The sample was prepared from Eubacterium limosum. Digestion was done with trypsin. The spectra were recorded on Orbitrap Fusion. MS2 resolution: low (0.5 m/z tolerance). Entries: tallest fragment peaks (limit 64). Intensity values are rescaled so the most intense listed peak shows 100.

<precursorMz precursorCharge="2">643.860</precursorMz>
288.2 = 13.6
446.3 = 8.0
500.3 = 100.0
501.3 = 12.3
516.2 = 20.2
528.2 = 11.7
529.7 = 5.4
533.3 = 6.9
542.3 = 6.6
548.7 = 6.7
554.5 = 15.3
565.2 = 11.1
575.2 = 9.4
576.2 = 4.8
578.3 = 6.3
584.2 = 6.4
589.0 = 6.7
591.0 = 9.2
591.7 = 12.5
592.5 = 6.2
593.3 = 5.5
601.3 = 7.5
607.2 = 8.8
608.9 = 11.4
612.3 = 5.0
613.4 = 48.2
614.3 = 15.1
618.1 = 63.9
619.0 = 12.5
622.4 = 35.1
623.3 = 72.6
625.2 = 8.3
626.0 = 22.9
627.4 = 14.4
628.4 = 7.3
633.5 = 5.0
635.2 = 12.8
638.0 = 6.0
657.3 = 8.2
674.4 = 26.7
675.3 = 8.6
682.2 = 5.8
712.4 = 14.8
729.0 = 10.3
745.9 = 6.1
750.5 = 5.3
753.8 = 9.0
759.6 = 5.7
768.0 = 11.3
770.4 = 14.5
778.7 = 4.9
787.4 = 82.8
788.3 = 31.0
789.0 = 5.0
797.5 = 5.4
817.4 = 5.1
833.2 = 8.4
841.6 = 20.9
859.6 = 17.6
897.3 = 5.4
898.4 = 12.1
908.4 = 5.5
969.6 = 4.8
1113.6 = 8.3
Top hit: GFLQEVLPDIR (confidence 0.99)
Mods: none; Calculated monoisotopic mass: 1285.7030 Da; Explained intensity: 44%; Cleavages seen: 6 of 10; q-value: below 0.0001; Order not shown by the fragments: G1-L3, P8-D9, I10-R11
Fragment annotation:
- 500.3: y4
- 787.4: b7
- 613.4: y5
- 788.3: b7 isotope
- 674.4: b6
- 841.6: y7
- 614.3: y5 isotope
- 712.4: y6
- 770.4: b7-NH3
- 288.2: y2
- 635.2: parent-H2O++
- 501.3: y4 isotope
- 575.2: b5
- 675.3: b6 isotope
- 657.3: b6-NH3
- 446.3: b4
- 576.2: b5 isotope
- 969.6: y8